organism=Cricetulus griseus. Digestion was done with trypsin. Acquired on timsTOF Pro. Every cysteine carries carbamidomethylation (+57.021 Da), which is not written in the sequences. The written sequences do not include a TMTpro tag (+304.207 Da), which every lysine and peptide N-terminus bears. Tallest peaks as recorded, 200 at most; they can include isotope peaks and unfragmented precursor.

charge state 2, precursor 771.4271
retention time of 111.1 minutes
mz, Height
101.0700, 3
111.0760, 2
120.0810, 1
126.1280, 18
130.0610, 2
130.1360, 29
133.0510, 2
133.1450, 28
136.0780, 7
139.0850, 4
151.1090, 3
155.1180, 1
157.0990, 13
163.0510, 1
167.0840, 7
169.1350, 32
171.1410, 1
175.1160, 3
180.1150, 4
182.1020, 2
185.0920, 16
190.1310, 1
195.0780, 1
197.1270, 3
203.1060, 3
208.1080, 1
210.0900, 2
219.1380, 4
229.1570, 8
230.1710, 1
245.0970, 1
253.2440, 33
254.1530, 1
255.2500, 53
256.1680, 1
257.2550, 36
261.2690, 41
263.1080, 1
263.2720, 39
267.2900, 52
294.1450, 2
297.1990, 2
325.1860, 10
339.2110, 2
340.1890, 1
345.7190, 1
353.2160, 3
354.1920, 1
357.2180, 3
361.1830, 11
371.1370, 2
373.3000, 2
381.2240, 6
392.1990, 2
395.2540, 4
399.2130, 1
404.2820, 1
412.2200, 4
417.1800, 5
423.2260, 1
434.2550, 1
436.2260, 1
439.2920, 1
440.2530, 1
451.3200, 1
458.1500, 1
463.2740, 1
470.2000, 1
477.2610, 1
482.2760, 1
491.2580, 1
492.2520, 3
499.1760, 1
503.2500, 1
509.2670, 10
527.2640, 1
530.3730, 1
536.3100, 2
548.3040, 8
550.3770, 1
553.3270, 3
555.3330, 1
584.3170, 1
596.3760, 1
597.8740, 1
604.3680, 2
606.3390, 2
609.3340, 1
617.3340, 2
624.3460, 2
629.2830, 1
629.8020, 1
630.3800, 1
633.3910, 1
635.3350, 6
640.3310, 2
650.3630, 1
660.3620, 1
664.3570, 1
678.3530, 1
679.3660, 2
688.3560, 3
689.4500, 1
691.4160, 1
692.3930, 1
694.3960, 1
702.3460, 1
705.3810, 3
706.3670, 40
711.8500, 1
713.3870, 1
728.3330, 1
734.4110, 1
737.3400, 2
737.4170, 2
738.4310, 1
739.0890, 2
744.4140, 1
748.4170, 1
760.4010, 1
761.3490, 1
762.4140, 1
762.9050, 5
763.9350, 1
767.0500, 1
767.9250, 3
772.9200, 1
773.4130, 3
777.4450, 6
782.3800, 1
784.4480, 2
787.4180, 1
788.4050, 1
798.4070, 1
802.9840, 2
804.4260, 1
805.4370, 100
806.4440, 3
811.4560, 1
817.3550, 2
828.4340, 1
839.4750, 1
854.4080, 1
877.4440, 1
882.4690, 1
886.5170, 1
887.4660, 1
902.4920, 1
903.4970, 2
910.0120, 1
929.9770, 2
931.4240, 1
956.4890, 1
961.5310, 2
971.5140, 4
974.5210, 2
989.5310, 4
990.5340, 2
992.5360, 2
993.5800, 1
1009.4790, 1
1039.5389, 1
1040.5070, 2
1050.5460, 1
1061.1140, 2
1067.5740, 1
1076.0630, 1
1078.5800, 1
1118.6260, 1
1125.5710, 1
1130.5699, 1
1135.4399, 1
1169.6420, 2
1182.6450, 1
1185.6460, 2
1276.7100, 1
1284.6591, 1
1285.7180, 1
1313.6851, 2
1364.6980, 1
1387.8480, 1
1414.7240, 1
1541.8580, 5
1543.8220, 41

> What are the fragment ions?
101.0700 is Imm-Q | 126.1280 is tag reporter | 130.1360 is tag reporter | 133.1450 is tag reporter | 229.1570 is y(2) | 325.1860 is internal PVQ | 340.1890 is y(3)-NH3 | 357.2180 is y(3) | 412.2200 is internal SPVQ | 434.2550 is b(1) | 536.3100 is y(5)-NH3 | 548.3040 is b(2) | 553.3270 is y(5) | 617.3340 is b(3)-H2O | 635.3350 is b(3) | 688.3560 is b(4)-H2O | 706.3670 is b(4) | 737.4170 is y(7) | 762.4140 is p-H2O²⁺ | 762.9050 is p-NH3²⁺ | 777.4450 is a(5) | 787.4180 is b(5)-H2O | 788.4050 is b(5)-NH3 | 805.4370 is b(5) | 806.4440 is b(5) iso1 | 902.4920 is b(6) | 961.5310 is a(7) | 971.5140 is b(7)-H2O | 989.5310 is b(7) | 990.5340 is b(7) iso1 | 1185.6460 is b(9) | 1313.6851 is b(10) | 1541.8580 is p

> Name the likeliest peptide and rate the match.
ENSAVPSPVQPL, probability 99%

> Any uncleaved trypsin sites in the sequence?
Zero missed sites.

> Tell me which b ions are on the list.
b1, b2, b3, b4, b5, b6, b7, b9 and b10.

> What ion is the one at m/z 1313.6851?
m/z 1313.6851 = b(10); the first 10 residues (ENSAVPSPVQ), charge 1+.

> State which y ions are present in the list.
y2, y3, y5 and y7.